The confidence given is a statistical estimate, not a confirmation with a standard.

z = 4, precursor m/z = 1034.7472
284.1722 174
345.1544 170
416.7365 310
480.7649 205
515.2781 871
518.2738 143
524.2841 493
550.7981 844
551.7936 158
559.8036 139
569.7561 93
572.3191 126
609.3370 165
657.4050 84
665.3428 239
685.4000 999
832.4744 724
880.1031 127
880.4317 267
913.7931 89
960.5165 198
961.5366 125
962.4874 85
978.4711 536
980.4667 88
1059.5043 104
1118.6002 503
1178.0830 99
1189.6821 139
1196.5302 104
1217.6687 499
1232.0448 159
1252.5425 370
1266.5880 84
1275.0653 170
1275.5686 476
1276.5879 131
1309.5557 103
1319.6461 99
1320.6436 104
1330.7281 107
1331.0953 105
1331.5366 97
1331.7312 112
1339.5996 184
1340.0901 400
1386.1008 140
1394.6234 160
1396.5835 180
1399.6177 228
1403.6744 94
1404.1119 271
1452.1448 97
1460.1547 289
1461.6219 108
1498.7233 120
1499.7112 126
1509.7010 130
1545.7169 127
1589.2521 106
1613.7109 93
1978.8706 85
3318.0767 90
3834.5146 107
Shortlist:
* (+57.02)-RAVTSLFQSAVIQESGSTTHHEVDVFGGC(+57.02)PTDFSFHK	60%
Measured neutral mass: 4134.960 Da
Marked peaks: b6 685.4000 | b9-H2O²⁺ 515.2781 | b10-H2O²⁺ 550.7981 | b7 832.4744 | y8 978.4711 | b10 1118.6002 | b11 1217.6687 | b9²⁺ 524.2841 | y23²⁺ 13C 1275.5686 | y24²⁺ 13C 1340.0901 | y11 1252.5425 | b7²⁺ 416.7365 | y26²⁺ 1460.1547 | b24³⁺ 13C 880.4317 | y5 665.3428 | y12 1399.6177 | b8²⁺ 480.7649 | b8 960.5165 | y24²⁺ 1339.5996 | y2 284.1722 | y23²⁺ 1275.0653 | b11²⁺ 609.3370 | y25-H2O²⁺ 1394.6234 | y4 518.2738 | b10²⁺ 559.8036 | y27²⁺ 1509.7010 | b24³⁺ 880.1031 | b5 572.3191 | b24²⁺ 1319.6461 | y9²⁺ 569.7561 | y14 1613.7109 | y17 1978.8706 | a6 657.4050

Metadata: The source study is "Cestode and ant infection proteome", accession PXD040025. This sample is of Temnothorax nylanderi origin. Digestion: trypsin. Which instrument and fragmentation? Q Exactive HF and HCD.